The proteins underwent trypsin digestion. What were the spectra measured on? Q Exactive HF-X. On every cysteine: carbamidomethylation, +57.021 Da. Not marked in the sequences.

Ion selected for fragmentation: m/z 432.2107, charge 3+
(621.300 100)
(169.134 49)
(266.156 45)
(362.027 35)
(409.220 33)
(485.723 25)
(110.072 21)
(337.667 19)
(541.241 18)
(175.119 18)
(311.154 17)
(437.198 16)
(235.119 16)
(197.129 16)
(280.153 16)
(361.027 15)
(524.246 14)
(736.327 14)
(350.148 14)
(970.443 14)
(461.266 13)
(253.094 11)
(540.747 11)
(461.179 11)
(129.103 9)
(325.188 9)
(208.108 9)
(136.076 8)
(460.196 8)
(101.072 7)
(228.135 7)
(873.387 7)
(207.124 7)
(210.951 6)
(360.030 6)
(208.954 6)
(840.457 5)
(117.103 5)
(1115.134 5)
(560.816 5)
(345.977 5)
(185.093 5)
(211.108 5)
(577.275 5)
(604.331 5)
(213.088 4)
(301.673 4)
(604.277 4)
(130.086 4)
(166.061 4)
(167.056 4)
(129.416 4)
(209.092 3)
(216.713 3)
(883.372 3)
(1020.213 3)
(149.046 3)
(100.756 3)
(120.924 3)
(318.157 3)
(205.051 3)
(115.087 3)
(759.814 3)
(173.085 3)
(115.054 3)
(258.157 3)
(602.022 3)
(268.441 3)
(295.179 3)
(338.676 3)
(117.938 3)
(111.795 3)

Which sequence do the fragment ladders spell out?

Precursor (3+) at m/z 432.2107: neutral mass 1293.610 Da.

In the y series, reading runs from the C-terminus and begins at water plus a proton (19.018):
y1 175.119: +156.101 = R
y3 409.220: +234.101 = a gap (could be A + Y, or F + S, or H + P, in either order)
y4 524.246: +115.026 = D
y5 621.300: +97.054 = P
y6 736.327: +115.027 = D
y7 873.387: +137.060 = H
y8 970.443: +97.056 = P
Taking the last y ion from MH+ leaves 324.17 = a stretch of undetermined residues

For the b series, read from the N-terminus and start from a proton (1.007):
b2 197.129: +196.122 = a gap (could be P + V, in either order)
b3 325.188: +128.059 = Q

Partial sequence: (196.122 Da)QPHDPD(234.101 Da)R.

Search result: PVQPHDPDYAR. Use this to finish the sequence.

The gap of 196.122 is PV, calculated 196.121.
The gap of 234.101 is YA, calculated 234.100.
The whole peptide comes to 1293.610 Da, against 1293.610 measured.

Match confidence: confident
Assigned peaks:
101.072: imm. Q
110.072: imm. H
136.076: imm. Y
169.134: a2
175.119: y1
185.093: int DP-CO
197.129: b2
207.124: int PH-CO
213.088: int DP
228.135: int VQ
235.119: int PH
253.094: int HD
280.153: b5²⁺
311.154: y5²⁺
325.188: b3
337.667: b6²⁺
350.148: int PHD
409.220: y3
437.198: y7²⁺
485.723: y8²⁺
524.246: y4
540.747: y9-H2O²⁺
541.241: y9-NH3²⁺
604.277: y5-NH3
621.300: y5
736.327: y6
873.387: y7
970.443: y8